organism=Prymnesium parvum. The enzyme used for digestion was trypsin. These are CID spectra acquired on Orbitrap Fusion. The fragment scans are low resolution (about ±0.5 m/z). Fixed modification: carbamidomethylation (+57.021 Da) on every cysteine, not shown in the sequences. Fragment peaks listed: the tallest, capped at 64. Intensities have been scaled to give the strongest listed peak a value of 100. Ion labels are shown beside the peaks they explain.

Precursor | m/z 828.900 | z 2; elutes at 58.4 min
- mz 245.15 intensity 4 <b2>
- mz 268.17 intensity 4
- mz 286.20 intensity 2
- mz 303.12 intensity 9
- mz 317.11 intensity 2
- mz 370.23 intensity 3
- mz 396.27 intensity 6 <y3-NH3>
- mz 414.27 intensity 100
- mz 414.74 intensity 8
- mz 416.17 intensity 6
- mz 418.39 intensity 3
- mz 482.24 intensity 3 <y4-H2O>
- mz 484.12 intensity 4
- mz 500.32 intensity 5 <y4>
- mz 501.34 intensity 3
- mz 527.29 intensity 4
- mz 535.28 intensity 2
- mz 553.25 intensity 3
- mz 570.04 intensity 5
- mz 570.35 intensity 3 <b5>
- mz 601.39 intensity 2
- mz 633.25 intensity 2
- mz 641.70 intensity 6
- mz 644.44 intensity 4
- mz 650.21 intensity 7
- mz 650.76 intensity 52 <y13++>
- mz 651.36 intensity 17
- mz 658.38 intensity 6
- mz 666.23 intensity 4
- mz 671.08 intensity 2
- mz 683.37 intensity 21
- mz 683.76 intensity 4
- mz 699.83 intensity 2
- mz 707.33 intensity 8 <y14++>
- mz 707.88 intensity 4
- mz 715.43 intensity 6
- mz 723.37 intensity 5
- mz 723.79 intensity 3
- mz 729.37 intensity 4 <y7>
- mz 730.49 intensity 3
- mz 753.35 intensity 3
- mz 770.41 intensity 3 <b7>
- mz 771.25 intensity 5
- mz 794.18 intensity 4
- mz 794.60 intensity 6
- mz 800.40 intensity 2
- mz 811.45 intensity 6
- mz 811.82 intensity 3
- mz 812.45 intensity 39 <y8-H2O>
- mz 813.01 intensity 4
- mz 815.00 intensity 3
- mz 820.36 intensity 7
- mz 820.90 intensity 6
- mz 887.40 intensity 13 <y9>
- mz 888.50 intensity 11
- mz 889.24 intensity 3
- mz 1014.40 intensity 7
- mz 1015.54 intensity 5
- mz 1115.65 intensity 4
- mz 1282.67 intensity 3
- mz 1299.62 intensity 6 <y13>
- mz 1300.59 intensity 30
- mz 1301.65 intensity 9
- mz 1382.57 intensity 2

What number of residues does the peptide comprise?
16 residues.

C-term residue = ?
R, arginine.

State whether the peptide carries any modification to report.
No, none.

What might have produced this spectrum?
MLIPDTVGTGGDSHTR
Est. probability: 99%